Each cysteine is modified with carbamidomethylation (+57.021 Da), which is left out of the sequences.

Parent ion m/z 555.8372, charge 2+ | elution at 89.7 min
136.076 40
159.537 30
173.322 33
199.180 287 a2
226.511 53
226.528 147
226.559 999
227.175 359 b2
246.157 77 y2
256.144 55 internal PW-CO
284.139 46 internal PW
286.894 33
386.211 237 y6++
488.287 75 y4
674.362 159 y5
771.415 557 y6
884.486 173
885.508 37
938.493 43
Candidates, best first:
1. LILPWLEAR | 99%
Modifications: none
Formula: C54H87N13O12
Calculated mass: 1109.6597 Da
Mass error: +0.1 ppm
Matched intensity: 54%
Cleavages seen: 5 of 8
Observed mass: 1109.660 Da
Order not fixed by the main ion series: L6-E7, A8-R9

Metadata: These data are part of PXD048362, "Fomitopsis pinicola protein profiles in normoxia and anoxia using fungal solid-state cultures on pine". The origin of the sample is Fomitopsis pinicola. The digesting enzyme was trypsin. The experiment used Orbitrap Exploris 480 as its mass spectrometer.